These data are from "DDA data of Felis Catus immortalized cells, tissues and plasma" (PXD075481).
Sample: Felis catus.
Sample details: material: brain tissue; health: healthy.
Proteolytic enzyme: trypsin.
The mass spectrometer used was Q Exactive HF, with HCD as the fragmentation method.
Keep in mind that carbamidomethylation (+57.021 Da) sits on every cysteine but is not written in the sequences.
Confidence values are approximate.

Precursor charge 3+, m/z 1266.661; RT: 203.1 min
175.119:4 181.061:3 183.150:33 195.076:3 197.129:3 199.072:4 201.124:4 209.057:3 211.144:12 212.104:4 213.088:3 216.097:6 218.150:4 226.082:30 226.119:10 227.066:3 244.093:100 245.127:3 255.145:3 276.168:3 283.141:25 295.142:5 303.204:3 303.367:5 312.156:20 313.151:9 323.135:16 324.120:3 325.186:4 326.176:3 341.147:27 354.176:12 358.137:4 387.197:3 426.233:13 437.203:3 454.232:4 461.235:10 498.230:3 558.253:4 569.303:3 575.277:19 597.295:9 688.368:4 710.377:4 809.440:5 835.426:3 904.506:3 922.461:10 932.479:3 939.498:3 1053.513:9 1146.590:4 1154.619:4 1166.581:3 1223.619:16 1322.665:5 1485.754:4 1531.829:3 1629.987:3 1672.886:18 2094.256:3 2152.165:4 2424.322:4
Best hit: ENPLPGQASGVLVLDRPLLIETYVGLMSFINNEAK
Match probability: 99%
PTMs: none; Calculated mass: 3797.0073 Da; Intensity explained: 79%; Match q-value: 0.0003; Residues whose order the peaks leave open: E1-N2, P5-Q7, A8-D15, P17-T22, N32-E33, A34-K35
What each peak is:
175.119 4 n/a
181.061 3 n/a
183.150 33 internal-PL-CO
195.076 3 n/a
197.129 3 n/a
199.072 4 n/a
201.124 4 y2-NH3
209.057 3 n/a
211.144 12 internal-PL
212.104 4 internal-NP
213.088 3 n/a
216.097 6 a2
218.150 4 y2
226.082 30 b2-H2O
226.119 10 n/a
227.066 3 b2-NH3
244.093 100 b2
245.127 3 n/a
255.145 3 n/a
276.168 3 n/a
283.141 25 internal-PGQ
295.142 5 n/a
303.204 3 n/a
303.367 5 n/a
312.156 20 n/a
313.151 9 a3
323.135 16 b3-H2O
324.120 3 b3-NH3
325.186 4 internal-NPL
326.176 3 n/a
341.147 27 b3
354.176 12 internal-PGQA
358.137 4 internal-NNE
387.197 3 n/a
426.233 13 a4
437.203 3 b4-NH3
454.232 4 b4
461.235 10 y4
498.230 3 internal-PGQASG
558.253 4 y5-NH3
569.303 3 n/a
575.277 19 y5
597.295 9 n/a
688.368 4 y6
710.377 4 n/a
809.440 5 n/a
835.426 3 y7
904.506 3 n/a
922.461 10 y8
932.479 3 n/a
939.498 3 n/a
1053.513 9 y9
1146.590 4 b12-NH3
1154.619 4 y20++
1166.581 3 y10
1223.619 16 y11
1322.665 5 y12
1485.754 4 y13
1531.829 3 y28++
1629.987 3 n/a
1672.886 18 y31++
2094.256 3 n/a
2152.165 4 y19
2424.322 4 n/a